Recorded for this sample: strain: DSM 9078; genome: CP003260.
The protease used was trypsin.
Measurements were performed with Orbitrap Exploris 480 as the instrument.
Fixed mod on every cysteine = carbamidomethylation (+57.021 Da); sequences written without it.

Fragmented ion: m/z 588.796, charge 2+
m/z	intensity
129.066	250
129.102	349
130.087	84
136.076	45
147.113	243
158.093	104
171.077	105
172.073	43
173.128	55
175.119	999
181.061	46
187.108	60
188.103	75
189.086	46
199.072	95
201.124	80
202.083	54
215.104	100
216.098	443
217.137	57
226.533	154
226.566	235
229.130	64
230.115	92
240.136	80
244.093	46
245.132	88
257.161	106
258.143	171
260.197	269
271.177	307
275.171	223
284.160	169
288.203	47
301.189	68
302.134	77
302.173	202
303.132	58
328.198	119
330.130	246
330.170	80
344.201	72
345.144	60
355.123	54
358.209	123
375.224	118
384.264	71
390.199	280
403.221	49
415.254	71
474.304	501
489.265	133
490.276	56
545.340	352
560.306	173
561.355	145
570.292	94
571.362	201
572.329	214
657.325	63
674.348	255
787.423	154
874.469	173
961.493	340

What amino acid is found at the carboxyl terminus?
K (lysine).

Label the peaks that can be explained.
y1 +K = 147.113 | y2 +Q = 275.171 | y3 +D = 390.199 | y4 +V = 489.265 | y5 +A = 560.306 | y6 +N = 674.348 | y7 +L = 787.423 | y8 +S = 874.469 | y9 +S = 961.493 | b2 +TN = 216.098 | b3 +S = 303.132 | y1-H2O = 129.102 | y1-NH3 = 130.087 | y2-H2O = 257.161 | y2-NH3 = 258.143 | y6-NH3 = 657.325 | b2-NH3 = 199.072 | a2 = 188.103

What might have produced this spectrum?
TNSSLNAVDQK, 0.99